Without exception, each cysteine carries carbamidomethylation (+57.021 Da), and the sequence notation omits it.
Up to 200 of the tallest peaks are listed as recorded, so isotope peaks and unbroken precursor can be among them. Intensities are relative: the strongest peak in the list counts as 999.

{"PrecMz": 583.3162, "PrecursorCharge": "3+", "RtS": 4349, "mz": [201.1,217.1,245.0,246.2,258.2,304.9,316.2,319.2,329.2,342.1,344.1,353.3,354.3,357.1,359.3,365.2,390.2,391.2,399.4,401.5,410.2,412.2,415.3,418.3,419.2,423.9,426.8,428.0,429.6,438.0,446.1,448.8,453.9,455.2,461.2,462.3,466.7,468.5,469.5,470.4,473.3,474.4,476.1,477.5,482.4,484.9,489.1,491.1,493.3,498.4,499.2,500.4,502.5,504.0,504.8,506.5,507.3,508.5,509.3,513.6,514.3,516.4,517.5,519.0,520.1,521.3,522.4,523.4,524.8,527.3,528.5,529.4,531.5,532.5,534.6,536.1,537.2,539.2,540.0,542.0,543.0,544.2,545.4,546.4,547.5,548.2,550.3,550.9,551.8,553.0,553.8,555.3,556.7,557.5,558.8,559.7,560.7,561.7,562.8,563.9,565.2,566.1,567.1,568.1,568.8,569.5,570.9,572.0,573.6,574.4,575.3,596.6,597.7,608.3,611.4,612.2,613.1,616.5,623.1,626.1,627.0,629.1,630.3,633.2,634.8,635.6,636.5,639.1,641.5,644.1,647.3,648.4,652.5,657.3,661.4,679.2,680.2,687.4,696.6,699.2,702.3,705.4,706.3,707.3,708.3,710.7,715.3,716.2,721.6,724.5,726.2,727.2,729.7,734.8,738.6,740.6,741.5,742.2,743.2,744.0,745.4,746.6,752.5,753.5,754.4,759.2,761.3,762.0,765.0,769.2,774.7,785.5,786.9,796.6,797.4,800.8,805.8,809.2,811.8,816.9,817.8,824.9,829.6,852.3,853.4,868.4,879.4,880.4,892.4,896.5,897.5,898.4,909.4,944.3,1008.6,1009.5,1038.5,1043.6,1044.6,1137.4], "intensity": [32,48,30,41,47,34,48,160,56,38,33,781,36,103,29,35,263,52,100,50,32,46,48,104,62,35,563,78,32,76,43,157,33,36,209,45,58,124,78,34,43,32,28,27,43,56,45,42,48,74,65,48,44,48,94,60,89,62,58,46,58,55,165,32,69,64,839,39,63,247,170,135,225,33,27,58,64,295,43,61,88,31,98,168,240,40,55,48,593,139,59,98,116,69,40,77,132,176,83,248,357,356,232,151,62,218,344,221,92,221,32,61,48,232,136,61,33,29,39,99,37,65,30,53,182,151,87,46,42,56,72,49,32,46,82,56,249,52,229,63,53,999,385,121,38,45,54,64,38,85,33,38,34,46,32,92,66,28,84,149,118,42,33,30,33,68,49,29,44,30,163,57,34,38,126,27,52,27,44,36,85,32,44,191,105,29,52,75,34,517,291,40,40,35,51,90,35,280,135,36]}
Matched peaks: y7 (705.4); b11++ (522.4); y7++ (353.3); y8++ (426.8); b10 (896.5); y7 isotope (706.3); b12++ (570.9); b10 isotope (897.5); b11 (1043.6); y4 (390.2); b6 (527.3); y6 (608.3); y14++ (696.6); y5 (461.2); y8 (852.3); y16++ (774.7); y3 (319.2); b10++ (448.8); y12++ (611.4); b11 isotope (1044.6); b9 (797.4); y8 isotope (853.4); b9++ (399.4); y10++ (504.8); y4 isotope (391.2); y10 (1008.6); b3 (258.2); y5 isotope (462.3); b2 (201.1)
Best match: AEGVAVNVGVFPFAASGR - high, 99%
Molecular formula: C79H122N22O23; Theoretical neutral mass: 1746.9053 Da; Intensity explained: 37%; Cleavages seen: 12 of 17; Neutral mass: 1746.927 Da; Order not fixed by the main ion series: A1-E2, A5-V6, N7-V8, S16-R18

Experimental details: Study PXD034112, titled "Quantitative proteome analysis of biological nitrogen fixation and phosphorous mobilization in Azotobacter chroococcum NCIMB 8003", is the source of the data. Sample details: organism: Azotobacter chroococcum; strain: NCIMB 8003; material: cells. The enzyme used for digestion was trypsin. MS/MS on Orbitrap Fusion, fragmentation by CID. Fragment m/z values are accurate only to about 0.5.